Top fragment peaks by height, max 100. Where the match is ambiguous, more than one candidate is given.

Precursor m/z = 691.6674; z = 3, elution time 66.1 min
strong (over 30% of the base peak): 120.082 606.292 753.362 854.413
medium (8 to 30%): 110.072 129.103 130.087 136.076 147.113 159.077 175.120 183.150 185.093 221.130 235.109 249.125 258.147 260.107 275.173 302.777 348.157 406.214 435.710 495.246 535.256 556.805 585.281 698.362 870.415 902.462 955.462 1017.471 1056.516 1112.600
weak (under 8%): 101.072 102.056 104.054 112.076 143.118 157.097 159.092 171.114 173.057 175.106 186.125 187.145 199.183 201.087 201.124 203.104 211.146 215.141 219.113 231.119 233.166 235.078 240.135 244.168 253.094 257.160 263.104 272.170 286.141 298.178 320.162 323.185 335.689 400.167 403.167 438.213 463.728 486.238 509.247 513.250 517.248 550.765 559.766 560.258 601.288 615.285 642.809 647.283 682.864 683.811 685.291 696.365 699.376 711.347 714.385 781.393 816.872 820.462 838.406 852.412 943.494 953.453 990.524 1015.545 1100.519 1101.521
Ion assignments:
m/z 147.113: y1
m/z 275.173: y2
m/z 406.214: y3
m/z 535.256: y4
m/z 606.292: y5
m/z 753.362: y6
m/z 854.413: y7
m/z 955.462: y8
m/z 1056.516: y9
m/z 186.125: b2
m/z 323.185: b3
m/z 438.213: b4
m/z 585.281: b5
m/z 698.362: b6
m/z 870.415: b8
m/z 435.710: b8++
m/z 1017.471: b9
m/z 509.247: b9++
m/z 559.766: b10++
m/z 129.103: y1-H2O
m/z 130.087: y1-NH3
m/z 257.160: y2-H2O
m/z 258.147: y2-NH3
m/z 517.248: y4-H2O
m/z 852.412: b8-H2O
m/z 1100.519: b10-H2O
m/z 550.765: b10-H2O++
m/z 601.288: b11-H2O++
m/z 143.118: int. IG-CO
m/z 171.114: int. IG
m/z 173.057: int. GD
m/z 185.093: int. TT-H2O
m/z 201.087: int. AE
m/z 203.104: int. TT
m/z 219.113: int. FA
m/z 221.130: int. FT-CO
m/z 235.109: int. DF-CO
m/z 249.125: int. FT
m/z 253.094: int. HD
m/z 260.107: int. MQ
m/z 263.104: int. DF
m/z 286.141: int. IGD
m/z 320.162: int. TFA
m/z 348.157: int. FAE
m/z 513.250: int. HDFI
m/z 101.072: immonium Q
m/z 102.056: immonium E
m/z 104.054: immonium M
m/z 110.072: immonium H
m/z 120.082: immonium F
m/z 1101.521: b10-H2O isotope
Candidate: GKHDFIGDFTTTFAEMQK
Estimated confidence: very high
Close rivals: none
Chemical formula: C93H137N23O29S | Calculated monoisotopic mass: 2071.9673 Da | Intensity explained: 67% | Neutral mass: 2071.980 Da | Order not shown by the fragments: G1-K2, G7-D8

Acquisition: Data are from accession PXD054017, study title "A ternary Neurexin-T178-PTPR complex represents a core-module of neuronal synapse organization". The study's record names Mus musculus and Rattus norvegicus. The peptides come from proteins digested with trypsin. Fragmentation used: HCD.